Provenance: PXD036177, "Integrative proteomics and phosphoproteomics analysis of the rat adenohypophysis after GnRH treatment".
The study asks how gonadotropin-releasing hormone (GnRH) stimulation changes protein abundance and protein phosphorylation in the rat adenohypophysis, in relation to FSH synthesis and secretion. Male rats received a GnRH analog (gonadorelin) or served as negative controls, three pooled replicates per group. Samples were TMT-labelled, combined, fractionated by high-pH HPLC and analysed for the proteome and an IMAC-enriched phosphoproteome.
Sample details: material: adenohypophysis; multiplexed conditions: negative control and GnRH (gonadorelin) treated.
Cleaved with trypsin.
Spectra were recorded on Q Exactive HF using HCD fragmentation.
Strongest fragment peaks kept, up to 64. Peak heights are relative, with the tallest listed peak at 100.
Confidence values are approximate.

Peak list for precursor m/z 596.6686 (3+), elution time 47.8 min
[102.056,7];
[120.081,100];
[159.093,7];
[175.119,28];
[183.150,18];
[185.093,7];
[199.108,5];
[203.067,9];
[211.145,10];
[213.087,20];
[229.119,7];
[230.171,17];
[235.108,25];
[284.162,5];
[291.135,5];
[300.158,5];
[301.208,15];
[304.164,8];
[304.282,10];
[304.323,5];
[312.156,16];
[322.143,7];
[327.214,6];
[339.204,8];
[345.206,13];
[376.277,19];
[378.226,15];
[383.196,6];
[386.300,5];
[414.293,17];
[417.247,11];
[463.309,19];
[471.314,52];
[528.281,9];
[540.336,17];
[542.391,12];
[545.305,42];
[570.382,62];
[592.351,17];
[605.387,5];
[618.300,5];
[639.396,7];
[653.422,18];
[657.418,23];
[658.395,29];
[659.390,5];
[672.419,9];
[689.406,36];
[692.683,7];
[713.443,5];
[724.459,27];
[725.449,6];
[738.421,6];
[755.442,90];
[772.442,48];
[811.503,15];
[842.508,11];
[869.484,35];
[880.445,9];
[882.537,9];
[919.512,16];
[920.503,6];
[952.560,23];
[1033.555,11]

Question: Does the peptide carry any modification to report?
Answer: Yes, modified as follows: a TMT 6/10/11-plex tag on the N-terminus and deamidation on N6.

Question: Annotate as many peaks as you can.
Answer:
mz,ion
102.056,Imm-E
120.081,Imm-F
175.119,y_1
183.150,int. PL-CO
203.067,int. SN[+0.9840]
211.145,int. PL
230.171,intact tag
301.208,b_1
304.164,y_2
339.204,int. PLQ
378.226,y_6++
386.300,a_2
414.293,b_2
417.247,y_3
471.314,b_3
528.281,y_4-NH3
542.391,a_4
545.305,y_4
570.382,b_4
657.418,b_5
658.395,y_5
738.421,y_6-NH3
755.442,y_6
772.442,b_6
869.484,y_7
919.512,b_7
1033.555,b_8

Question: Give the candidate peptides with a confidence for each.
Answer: [+229.1629]-AIGVSN[+0.9840]FNPLQIER
Conf.: 0.99
Alternatives: none in contention

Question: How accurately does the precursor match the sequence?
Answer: +3.3 ppm, based on a calculated m/z of 596.6666.